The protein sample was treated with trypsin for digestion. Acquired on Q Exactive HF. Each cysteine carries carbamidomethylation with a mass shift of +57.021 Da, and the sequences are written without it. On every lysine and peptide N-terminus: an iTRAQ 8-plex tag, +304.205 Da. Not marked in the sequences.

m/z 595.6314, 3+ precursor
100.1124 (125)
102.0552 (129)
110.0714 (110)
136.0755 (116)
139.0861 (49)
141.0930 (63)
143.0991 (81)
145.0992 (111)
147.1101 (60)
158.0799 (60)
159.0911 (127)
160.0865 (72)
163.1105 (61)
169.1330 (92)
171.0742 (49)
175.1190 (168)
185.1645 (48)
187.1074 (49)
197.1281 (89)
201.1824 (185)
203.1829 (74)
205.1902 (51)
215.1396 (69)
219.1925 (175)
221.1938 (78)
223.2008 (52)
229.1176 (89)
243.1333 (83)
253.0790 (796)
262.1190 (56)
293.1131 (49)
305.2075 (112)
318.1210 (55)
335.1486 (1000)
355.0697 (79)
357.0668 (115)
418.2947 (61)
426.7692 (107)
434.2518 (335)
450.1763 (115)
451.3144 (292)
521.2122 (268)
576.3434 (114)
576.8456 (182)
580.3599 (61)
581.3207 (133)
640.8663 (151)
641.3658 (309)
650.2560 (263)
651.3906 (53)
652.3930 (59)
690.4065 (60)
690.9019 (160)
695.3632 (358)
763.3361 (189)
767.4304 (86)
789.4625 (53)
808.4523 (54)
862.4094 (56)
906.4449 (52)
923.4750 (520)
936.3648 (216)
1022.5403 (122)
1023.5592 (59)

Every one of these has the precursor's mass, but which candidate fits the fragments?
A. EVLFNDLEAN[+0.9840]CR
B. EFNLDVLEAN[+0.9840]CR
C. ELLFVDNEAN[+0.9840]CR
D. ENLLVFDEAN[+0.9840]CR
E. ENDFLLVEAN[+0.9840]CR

Best fit: B

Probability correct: 0.99
Peak identities: y_1 = 175.1190, y_2 = 335.1486, y_3 = 450.1763, y_4 = 521.2122, y_5 = 650.2560, y_6 = 763.3361, y_7 = 862.4094, b_1 = 434.2518, b_2 = 581.3207, b_3 = 695.3632, b_4 = 808.4523, b_5 = 923.4750, b_6 = 1022.5403, y_2-NH3 = 318.1210, b_5-NH3 = 906.4449, Imm-E = 102.0552